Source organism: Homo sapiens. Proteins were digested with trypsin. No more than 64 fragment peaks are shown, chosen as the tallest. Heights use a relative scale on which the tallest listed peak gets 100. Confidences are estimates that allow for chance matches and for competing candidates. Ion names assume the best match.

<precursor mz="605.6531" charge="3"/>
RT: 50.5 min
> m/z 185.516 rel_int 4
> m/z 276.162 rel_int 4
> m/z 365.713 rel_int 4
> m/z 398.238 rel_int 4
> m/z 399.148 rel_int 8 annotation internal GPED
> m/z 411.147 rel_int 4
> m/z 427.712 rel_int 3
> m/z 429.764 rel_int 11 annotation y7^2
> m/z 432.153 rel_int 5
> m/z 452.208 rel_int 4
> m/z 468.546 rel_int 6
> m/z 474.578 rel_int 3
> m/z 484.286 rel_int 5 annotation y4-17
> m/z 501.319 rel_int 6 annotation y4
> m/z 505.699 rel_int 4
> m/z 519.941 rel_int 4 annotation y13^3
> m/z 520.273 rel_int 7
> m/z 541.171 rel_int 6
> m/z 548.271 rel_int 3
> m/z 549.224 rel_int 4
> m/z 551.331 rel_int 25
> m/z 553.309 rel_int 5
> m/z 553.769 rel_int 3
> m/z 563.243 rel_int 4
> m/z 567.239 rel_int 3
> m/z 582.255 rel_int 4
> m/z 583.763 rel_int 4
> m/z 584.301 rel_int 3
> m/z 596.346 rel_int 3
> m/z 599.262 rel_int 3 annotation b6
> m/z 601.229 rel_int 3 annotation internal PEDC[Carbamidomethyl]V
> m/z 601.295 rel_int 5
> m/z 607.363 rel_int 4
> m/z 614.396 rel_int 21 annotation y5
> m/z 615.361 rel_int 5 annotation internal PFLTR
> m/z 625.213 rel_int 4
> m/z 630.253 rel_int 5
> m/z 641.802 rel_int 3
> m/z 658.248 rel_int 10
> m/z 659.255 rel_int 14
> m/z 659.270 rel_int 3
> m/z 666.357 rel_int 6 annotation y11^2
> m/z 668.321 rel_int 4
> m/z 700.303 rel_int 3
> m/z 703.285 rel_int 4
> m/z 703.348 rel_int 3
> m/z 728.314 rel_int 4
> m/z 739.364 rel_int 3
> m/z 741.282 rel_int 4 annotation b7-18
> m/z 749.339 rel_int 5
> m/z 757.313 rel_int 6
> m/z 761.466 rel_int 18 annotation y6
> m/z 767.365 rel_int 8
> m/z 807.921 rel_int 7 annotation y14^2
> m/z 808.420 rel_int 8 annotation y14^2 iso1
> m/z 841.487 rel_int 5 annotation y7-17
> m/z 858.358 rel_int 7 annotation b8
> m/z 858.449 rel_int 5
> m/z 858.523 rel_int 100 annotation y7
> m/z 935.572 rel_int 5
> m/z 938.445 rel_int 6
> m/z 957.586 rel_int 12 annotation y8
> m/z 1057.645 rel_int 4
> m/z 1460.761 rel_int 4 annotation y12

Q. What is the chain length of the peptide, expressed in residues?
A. 16 residues.

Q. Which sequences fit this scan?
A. TVGPEDC[Carbamidomethyl]VVPFLTRPK
Estimated probability: 99%